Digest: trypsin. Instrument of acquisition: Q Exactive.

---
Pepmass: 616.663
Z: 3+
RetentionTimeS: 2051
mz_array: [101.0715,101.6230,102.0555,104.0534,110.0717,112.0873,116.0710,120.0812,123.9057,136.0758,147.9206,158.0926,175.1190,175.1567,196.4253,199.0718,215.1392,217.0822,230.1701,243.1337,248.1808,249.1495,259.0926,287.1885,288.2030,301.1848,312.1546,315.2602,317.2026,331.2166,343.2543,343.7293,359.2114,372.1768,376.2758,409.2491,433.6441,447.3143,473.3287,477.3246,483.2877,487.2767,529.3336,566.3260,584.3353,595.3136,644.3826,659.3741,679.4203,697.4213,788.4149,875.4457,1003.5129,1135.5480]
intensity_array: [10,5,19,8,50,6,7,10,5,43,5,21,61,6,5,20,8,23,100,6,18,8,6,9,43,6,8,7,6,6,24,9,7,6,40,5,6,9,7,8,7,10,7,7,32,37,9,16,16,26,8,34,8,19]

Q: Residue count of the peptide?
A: 13 residues.

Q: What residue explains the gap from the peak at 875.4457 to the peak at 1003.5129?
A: The difference is 128.0672, which corresponds to glutamine (Q), residue mass 128.0586.

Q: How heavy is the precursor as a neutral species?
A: Result 1846.967 Da; calc: (m/z − 1.00728) × 3.

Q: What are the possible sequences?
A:
#1 [+229.1629]-RNTLMQSEIEELR [99%]

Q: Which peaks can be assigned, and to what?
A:
230.1701  intact tag
175.1190  y(1)
288.2030  y(2)
595.3136  b(8)^2
875.4457  y(7)
584.3353  b(3)-NH3
697.4213  b(4)-NH3
158.0926  y(1)-NH3
102.0555  Imm-E
659.3741  y(5)
101.0715  Imm-Q
487.2767  b(6)^2
1003.5129  y(8)
104.0534  Imm-M
788.4149  y(6)
483.2877  b(2)-NH3
112.0873  Imm-R-NH3
372.1768  int. EIE
301.1848  b(3)^2

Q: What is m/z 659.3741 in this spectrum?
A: m/z 659.3741 is identified as y(5), representing the last 5 residues (IEELR), charge 1+.